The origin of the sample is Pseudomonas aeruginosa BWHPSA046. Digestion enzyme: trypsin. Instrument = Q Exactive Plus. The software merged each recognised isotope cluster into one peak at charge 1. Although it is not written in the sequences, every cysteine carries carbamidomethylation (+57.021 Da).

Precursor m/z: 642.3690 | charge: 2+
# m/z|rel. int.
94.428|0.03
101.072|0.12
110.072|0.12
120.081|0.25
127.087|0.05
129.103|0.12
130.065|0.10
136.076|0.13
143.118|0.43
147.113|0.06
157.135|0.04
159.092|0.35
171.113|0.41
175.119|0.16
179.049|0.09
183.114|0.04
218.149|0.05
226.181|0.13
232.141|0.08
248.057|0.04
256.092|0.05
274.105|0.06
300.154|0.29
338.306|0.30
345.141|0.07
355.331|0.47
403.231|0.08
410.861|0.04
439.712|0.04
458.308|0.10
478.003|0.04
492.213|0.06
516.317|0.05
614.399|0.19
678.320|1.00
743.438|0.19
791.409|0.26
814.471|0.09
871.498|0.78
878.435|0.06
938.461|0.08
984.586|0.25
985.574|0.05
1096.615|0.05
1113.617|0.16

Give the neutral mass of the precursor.
Evaluating 2 × (m/z − 1.00728) gives 1282.723 Da.

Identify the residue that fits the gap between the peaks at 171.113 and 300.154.
Spacing 129.041 -> glutamate (E), residue mass 129.043.

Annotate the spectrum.
175.119	y(1) +R
458.308	y(4) +GLL
614.399	y(6) +GV
743.438	y(7) +E
814.471	y(8) +A
871.498	y(9) +G
984.586	y(10) +L
1113.617	y(11) +E
171.113	b(2) +AV
300.154	b(3) +E
1096.615	y(11)-NH3
143.118	a(2)

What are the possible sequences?
* AVELGAEGVGLLR - very high, 99%